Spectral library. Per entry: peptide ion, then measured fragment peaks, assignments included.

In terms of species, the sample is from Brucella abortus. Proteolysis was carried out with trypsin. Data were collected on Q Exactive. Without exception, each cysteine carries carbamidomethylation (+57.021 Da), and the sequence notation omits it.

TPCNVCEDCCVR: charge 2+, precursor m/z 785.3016
1372.51 8
1371.49 32 (y10+)
1211.45 47 (y9+)
1097.43 35 (y8+)
998.35 100 (y7+)
838.32 25 (y6+)
735.29 7
734.78 33 (y11++)
709.27 9 (y5+)
686.25 6 (y10++)
656.34 6
594.25 28 (y4+)
572.25 5 (b5+)
544.26 6
507.22 6
473.18 6 (b4+)
372.13 9 (internal PCN)
313.15 18
275.08 6 (internal CN)
258.09 16 (internal PC)
211.86 20
175.12 9 (y1+)
171.11 10 (a2+)
133.04 20 (Imm-C(cam))
Match probability: 0.99